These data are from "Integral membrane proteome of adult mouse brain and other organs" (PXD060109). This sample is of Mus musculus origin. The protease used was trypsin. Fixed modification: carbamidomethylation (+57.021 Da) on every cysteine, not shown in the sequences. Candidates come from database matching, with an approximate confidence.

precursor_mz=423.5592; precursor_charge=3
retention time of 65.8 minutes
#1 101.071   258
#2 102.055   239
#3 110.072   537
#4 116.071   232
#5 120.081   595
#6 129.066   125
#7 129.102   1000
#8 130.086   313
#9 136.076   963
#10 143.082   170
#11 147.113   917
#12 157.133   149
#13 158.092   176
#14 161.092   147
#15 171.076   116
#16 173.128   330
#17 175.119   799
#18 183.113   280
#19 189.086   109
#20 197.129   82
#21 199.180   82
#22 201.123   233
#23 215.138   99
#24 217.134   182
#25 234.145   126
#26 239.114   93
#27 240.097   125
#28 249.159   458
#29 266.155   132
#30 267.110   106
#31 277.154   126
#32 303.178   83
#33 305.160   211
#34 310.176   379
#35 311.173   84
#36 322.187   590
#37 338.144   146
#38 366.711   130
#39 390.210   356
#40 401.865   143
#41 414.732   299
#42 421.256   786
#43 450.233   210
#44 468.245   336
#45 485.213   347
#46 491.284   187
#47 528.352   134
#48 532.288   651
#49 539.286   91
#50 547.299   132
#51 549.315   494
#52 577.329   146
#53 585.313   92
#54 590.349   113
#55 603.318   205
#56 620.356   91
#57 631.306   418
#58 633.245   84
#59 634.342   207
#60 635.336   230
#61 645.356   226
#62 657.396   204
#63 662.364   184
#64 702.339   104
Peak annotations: {"175.119": "y(1)", "322.187": "y(2)", "421.256": "y(3)", "549.315": "y(4)", "620.356": "y(5)", "158.092": "y(1)-NH3", "305.160": "y(2)-NH3", "532.288": "y(4)-NH3", "468.245": "b(4)-H2O", "631.306": "b(5)-H2O", "702.339": "b(6)-H2O", "102.055": "a(1)", "201.123": "a(2)", "101.071": "imm(Q)", "120.081": "imm(F)", "136.076": "imm(Y)"}
Possible peptides: {"EVKEYAQVFR": "99%"}
Observed mass: 1267.656 Da
Order not fixed by the main ion series: E1-Y5
Probably co-isolated: HEAFM[Oxidation]PFSAGR, 3+, precursor 422.53. Ions: b(2) 267.110, y(3) 303.178, b(3) 338.144, y(4) 390.210, b(4) 485.213